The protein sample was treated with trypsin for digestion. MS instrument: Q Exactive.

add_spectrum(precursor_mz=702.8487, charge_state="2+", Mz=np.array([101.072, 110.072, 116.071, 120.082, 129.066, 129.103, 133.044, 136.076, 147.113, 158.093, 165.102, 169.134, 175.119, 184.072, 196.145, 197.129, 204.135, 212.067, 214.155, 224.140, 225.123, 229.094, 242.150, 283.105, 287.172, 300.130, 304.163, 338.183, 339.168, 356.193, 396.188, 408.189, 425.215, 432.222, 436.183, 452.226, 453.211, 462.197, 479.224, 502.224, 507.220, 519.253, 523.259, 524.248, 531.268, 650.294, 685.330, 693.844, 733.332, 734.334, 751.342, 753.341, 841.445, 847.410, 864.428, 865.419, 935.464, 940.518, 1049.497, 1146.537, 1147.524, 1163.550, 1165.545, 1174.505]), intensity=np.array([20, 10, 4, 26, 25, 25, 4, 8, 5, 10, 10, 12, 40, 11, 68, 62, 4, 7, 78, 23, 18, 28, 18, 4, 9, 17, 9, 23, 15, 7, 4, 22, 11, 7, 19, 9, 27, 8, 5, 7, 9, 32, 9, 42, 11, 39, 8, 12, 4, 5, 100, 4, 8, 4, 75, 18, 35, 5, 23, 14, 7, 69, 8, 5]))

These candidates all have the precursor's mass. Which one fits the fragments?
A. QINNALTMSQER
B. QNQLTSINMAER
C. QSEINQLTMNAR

Best fit: A
How many b and y ions match? 12 for A, 2 for B and 1 for C.

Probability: 0.99
Assigned peaks:
- 175.119: y1
- 304.163: y2
- 432.222: y3
- 519.253: y4
- 650.294: y5
- 751.342: y6
- 864.428: y7
- 935.464: y8
- 1049.497: y9
- 1163.550: y10
- 242.150: b2
- 356.193: b3
- 158.093: y1-NH3
- 502.224: y4-NH3
- 733.332: y6-H2O
- 847.410: y7-NH3
- 1146.537: y10-NH3
- 224.140: b2-H2O
- 225.123: b2-NH3
- 338.183: b3-H2O
- 339.168: b3-NH3
- 452.226: b4-H2O
- 453.211: b4-NH3
- 523.259: b5-H2O
- 524.248: b5-NH3
- 101.072: a1
- 214.155: a2
- 693.844: precursor-H2O++
- 229.094: internal NN
- 300.130: internal NNA